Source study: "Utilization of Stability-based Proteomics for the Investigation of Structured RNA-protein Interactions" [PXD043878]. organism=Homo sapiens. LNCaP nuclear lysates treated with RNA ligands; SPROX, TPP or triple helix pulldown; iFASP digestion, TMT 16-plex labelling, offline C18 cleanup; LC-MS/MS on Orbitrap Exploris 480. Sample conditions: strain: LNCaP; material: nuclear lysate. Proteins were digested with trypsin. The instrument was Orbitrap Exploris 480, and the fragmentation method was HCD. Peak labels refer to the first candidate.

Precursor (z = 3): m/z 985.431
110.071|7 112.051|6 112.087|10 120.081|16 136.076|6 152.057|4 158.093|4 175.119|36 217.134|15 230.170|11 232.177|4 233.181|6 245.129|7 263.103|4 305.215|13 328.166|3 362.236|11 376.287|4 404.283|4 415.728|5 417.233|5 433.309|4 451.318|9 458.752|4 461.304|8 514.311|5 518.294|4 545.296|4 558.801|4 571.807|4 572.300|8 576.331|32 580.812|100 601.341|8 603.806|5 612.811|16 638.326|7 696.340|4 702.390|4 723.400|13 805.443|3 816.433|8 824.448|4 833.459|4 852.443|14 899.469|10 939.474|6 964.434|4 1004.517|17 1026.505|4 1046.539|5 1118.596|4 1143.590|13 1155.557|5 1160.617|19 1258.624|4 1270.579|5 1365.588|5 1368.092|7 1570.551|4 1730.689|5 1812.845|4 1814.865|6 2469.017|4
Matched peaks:
| m/z | ion |
|---|---|
| 175.119 | y(1) |
| 833.459 | y(7) |
| 417.233 | y(7)++ |
| 612.811 | y(10)++ |
| 362.236 | b(1) |
| 461.304 | b(2) |
| 576.331 | b(3) |
| 723.400 | b(4) |
| 852.443 | b(5) |
| 939.474 | b(6) |
| 1026.505 | b(7) |
| 1155.557 | b(8) |
| 1270.579 | b(9) |
| 1730.689 | b(13) |
| 158.093 | y(1)-NH3 |
| 514.311 | y(4)-NH3 |
| 601.341 | y(5)-NH3 |
| 702.390 | y(6)-NH3 |
| 816.433 | y(7)-NH3 |
| 1160.617 | y(10)-CH4SO |
| 580.812 | y(10)-CH4SO++ |
| 603.806 | y(10)-H2O++ |
| 433.309 | a(2) |
| 824.448 | a(5) |
| 112.087 | imm(R-NH3) |
| 120.081 | imm(F) |
| 305.215 | intact tag |
ID: (+304.21)-GVDFESSEDDDDDPFM(+15.99)NTSSLRR (confidence 99%)
PTMs: a TMTpro tag on the N-terminus and oxidation on M16 | Share of listed intensity explained: 62% | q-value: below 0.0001 | From protein: Double-strand break repair protein MRE11 (MRE11, P49959) | Location: 683-705 | Taxon: Homo sapiens | Precursor neutral mass: 2953.271 Da | Order taken from the database: P14-M16, N17-R22